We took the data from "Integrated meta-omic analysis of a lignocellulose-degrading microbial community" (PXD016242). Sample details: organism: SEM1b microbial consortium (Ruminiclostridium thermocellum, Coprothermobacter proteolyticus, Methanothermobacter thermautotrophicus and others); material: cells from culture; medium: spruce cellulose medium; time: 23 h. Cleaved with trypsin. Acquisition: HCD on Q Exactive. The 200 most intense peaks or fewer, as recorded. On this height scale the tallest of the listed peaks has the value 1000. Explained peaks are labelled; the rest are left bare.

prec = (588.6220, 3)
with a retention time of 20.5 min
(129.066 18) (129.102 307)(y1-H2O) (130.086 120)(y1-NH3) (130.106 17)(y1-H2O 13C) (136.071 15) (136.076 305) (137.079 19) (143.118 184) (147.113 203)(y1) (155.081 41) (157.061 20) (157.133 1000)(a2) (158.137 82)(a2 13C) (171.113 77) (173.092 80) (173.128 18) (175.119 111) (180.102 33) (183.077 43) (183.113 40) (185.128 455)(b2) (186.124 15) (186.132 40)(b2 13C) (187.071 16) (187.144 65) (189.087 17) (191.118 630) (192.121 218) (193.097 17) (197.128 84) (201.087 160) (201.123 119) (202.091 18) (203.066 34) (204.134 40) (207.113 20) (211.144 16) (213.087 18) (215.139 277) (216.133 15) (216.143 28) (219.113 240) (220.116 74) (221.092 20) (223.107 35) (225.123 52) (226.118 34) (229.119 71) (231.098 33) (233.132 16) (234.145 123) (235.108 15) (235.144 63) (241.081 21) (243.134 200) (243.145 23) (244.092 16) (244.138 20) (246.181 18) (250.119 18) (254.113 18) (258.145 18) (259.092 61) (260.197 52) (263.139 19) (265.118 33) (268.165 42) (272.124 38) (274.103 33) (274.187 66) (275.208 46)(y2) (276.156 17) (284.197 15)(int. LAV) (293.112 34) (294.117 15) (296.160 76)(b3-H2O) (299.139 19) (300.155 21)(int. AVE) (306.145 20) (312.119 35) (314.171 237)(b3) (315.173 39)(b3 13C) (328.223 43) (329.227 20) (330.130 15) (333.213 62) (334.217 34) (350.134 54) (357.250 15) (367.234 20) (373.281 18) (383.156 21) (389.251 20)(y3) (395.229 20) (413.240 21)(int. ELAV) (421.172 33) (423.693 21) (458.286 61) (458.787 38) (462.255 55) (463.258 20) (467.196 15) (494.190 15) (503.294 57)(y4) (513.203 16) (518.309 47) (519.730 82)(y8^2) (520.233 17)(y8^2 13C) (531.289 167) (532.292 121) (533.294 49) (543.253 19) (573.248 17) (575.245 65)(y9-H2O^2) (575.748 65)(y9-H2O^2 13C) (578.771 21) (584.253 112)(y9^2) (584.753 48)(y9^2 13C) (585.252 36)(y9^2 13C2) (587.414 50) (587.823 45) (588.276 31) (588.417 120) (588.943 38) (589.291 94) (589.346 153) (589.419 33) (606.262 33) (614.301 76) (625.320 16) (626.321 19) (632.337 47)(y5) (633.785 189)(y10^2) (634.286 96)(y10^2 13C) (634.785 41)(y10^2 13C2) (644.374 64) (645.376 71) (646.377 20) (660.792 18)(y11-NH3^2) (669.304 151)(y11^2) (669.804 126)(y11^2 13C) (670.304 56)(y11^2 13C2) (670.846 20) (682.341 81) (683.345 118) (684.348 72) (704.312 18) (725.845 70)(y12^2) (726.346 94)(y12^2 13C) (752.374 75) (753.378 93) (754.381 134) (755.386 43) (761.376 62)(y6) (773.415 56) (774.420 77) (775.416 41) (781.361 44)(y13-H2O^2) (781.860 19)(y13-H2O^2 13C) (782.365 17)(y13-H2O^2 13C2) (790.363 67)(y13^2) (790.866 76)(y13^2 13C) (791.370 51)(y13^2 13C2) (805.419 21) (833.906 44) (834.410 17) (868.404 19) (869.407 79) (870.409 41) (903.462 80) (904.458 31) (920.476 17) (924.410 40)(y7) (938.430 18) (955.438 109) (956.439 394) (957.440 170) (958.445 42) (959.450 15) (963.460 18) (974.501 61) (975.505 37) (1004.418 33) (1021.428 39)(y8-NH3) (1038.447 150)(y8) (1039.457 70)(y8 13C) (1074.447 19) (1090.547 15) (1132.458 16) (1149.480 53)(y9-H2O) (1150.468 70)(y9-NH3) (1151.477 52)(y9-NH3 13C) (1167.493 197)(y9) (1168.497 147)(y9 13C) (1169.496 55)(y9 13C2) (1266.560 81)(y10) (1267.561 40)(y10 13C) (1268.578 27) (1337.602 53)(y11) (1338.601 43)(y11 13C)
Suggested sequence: AIELAVENM[Dioxidation]EENNKK (0.90)
Modified residues: dioxidation on M9 | Molecular formula: C72H122N20O29S | Calculated monoisotopic mass: 1762.8407 Da | Share of listed intensity explained: 39% | Bonds covered: 13 of 14 | Taxon: Acetivibrio thermocellus